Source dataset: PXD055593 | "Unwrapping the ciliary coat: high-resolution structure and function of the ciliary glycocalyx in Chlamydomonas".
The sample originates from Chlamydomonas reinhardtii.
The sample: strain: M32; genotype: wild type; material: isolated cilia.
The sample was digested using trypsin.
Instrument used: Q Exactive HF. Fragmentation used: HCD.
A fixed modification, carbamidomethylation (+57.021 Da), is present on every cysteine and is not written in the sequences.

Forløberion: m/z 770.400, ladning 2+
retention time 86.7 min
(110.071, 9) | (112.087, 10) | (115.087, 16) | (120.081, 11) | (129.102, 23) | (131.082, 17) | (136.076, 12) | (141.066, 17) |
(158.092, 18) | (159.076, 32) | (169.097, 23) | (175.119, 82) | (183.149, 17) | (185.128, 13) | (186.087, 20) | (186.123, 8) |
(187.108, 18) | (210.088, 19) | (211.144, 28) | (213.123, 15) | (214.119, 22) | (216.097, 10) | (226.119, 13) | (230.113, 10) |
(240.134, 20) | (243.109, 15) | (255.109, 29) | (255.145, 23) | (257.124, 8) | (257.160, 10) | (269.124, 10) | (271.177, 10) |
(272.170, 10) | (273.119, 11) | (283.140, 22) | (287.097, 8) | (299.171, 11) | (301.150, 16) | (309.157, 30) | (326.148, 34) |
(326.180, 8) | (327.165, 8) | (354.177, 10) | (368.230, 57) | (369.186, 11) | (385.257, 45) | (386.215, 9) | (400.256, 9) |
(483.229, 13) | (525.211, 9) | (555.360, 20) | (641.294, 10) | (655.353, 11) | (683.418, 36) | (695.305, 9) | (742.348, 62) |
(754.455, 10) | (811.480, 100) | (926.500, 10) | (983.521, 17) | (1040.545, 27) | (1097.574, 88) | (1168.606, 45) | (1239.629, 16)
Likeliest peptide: GGVSAAGGGDGAGAGLPLR
P(correct): 99%
Mods: none | Matched intensity: 65% | Backbone bonds with an ion: 13 of 18 | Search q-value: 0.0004 | Neutral mass: 1538.785 Da
Explained peaks: 175.119 [y1] | 385.257 [y3] | 555.360 [y5] | 683.418 [y7] | 754.455 [y8] | 811.480 [y9] | 926.500 [y10] | 983.521 [y11] | 1040.545 [y12] | 1097.574 [y13] | 1168.606 [y14] | 1239.629 [y15] | 214.119 [b3] | 301.150 [b4] | 158.092 [y1-NH3] | 271.177 [y2-NH3] | 368.230 [y3-NH3] | 283.140 [b4-H2O] | 354.177 [b5-H2O] | 186.123 [a3] | 131.082 [internal SA-CO] | 141.066 [internal SA-H2O] | 159.076 [internal SA] | 169.097 [internal VS-H2O] | 183.149 [internal LP-CO] | 186.087 [internal AGG] | 187.108 [internal VS] | 211.144 [internal LP] | 230.113 [internal SAA] | 243.109 [internal AGGG] | 257.124 [internal AAGG] | 287.097 [internal GGGD] | 299.171 [internal GAGL] | 112.087 [immonium R-NH3]